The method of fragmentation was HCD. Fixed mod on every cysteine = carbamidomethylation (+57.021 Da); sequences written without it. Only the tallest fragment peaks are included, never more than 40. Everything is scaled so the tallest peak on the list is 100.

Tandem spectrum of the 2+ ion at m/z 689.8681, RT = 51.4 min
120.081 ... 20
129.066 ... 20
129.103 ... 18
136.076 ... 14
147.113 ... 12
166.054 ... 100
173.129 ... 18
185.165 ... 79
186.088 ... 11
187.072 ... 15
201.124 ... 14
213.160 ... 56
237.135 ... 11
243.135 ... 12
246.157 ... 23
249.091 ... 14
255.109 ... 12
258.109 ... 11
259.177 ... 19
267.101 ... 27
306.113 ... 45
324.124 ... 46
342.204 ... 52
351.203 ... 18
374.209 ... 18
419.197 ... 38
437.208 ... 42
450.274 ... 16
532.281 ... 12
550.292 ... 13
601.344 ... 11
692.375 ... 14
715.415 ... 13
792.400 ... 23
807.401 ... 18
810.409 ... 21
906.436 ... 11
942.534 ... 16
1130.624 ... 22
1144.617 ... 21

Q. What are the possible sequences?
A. {"VIEINPYLLGTM[Oxidation]": 0.99}

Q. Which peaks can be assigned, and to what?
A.
y1	166.054
y2	267.101
y3	324.124
y4	437.208
y5	550.292
y7	810.409
b2	213.160
b3	342.204
b8	942.534
y2-H2O	249.091
y3-H2O	306.113
y4-H2O	419.197
y5-H2O	532.281
y7-H2O	792.400
y8-H2O	906.436
a2	185.165
internal IE	243.135
internal PYL	374.209
Imm-Y	136.076

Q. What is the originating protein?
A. Proteasome subunit beta type-5 (PSMB5, P28074), residues 93 to 104 (other genes whose proteins hold it: 1).

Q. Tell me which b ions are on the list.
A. b2, b3 and b8.

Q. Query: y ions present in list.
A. y1, y2, y3, y4, y5 and y7.